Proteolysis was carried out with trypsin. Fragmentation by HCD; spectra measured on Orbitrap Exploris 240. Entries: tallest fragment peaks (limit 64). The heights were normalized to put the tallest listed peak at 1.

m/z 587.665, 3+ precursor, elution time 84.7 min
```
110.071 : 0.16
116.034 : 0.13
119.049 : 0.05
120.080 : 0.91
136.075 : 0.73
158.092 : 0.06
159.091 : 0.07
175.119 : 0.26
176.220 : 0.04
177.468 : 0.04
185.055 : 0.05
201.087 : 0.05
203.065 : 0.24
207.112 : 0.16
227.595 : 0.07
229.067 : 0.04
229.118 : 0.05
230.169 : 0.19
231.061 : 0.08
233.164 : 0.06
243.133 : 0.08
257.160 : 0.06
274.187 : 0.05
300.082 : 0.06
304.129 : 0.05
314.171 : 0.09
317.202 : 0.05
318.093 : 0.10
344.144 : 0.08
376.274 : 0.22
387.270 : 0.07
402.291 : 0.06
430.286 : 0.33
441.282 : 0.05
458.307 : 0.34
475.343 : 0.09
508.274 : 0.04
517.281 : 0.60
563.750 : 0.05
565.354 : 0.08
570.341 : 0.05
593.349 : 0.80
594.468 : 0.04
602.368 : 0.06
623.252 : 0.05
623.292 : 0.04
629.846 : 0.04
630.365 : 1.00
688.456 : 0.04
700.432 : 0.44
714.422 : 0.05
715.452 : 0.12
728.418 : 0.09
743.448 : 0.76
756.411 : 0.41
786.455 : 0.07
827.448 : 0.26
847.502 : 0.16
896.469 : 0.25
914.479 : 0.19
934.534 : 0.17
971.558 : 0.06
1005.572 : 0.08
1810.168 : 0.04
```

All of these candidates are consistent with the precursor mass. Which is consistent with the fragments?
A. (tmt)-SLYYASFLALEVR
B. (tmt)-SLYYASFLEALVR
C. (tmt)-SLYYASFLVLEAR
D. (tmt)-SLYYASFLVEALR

Choose B, (tmt)-SLYYASFLEALVR.

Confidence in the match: 99%
Explained peaks: 175.119 is y1; 274.187 is y2; 387.270 is y3; 458.307 is y4; 700.432 is y6; 847.502 is y7; 934.534 is y8; 1005.572 is y9; 317.202 is b1; 430.286 is b2; 593.349 is b3; 756.411 is b4; 827.448 is b5; 914.479 is b6; 158.092 is y1-NH3; 257.160 is y2-NH3; 441.282 is y4-NH3; 896.469 is b6-H2O; 402.291 is a2; 565.354 is a3; 728.418 is a4; 201.087 is internal EA; 243.133 is internal LE; 314.171 is internal LEA; 120.080 is imm(F); 136.075 is imm(Y); 230.169 is cleaved tag